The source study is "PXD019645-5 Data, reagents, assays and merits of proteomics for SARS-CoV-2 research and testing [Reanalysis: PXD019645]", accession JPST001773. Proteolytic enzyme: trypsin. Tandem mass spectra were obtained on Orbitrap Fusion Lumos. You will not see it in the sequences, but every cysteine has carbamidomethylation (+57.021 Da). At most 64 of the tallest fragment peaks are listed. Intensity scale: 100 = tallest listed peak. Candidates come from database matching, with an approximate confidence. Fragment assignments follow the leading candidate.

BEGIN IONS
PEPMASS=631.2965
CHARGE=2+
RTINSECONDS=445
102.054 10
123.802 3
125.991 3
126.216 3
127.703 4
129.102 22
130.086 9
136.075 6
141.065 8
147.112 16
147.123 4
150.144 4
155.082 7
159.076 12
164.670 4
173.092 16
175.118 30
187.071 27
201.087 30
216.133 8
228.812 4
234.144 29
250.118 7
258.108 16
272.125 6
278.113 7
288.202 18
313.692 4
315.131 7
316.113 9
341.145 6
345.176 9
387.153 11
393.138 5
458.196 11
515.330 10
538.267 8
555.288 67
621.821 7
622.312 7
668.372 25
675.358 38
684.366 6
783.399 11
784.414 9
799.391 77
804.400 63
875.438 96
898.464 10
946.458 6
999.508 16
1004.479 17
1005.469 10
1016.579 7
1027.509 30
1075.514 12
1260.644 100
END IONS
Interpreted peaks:
- 102.05: imm. E
- 159.08: a2
- 175.12: y1
- 187.07: b2
- 258.11: b3
- 272.13: int. AEA
- 288.20: y2
- 316.11: int. DAE
- 387.15: b4
- 515.33: y4
- 538.27: y9^2+
- 675.36: y5
- 804.40: y6
- 875.44: y7
- 1004.48: y8
- 1075.51: y9
Suggested sequence: ADAEAECNILR [confident]
PTMs: only the fixed ones; Molecular formula: C50H84N16O20S; Calculated mass: 1260.5769 Da; Precursor mass error: +1.3 ppm; Share of listed intensity explained: 38%; Bonds covered: 8 of 10; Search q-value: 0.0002; Stretches of unproven order: A1-D2, N8-I9